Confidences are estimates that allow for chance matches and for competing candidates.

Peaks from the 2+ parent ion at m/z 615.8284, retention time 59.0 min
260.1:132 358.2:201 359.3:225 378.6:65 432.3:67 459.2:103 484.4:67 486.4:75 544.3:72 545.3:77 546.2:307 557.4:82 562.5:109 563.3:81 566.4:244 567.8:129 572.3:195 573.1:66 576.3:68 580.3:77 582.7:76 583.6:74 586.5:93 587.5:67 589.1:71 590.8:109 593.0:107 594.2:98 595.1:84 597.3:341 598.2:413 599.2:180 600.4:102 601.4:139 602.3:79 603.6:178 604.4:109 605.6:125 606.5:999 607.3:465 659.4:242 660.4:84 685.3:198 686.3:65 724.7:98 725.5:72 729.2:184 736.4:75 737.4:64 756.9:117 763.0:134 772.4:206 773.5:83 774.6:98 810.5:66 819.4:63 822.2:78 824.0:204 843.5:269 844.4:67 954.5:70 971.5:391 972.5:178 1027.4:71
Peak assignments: y4 at 432.3, y5 at 546.2, y6 at 659.4, y7 at 772.4, y8 at 843.5, y9 at 971.5, y9(2+) at 486.4, y10(2+) at 566.4, b2 at 260.1, b4 at 459.2, b5 at 572.3, b6 at 685.3, b9 at 1027.4, y9-NH3 at 954.5, a5 at 544.3, prec-H2O(2+) at 606.5, b5 iso1 at 573.1, y6 iso1 at 660.4, b6 iso1 at 686.3, y7 iso1 at 773.5, y8 iso1 at 844.4, y9 iso1 at 972.5
Proposed sequence: VC(+57.02)QALINVEGK
Certainty: high, 99%
Mods: carbamidomethylation on C2
Molecular formula: C52H91N15O17S
Monoisotopic mass: 1229.6438 Da
Precursor error: -1.3 ppm
Share of listed intensity explained: 44%
Cleavages seen: 8 of 10

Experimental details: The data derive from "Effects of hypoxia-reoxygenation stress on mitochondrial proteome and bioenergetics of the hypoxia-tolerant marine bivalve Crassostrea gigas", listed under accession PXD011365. The sample was obtained from Magallana gigas. Experimental condition: material: gill mitochondria; extract: phosphoprotein-enriched mitochondrial proteins. The digest was prepared with trypsin. Fragmentation = CID. Low-resolution MS/MS; allow 0.5 m/z on fragment masses.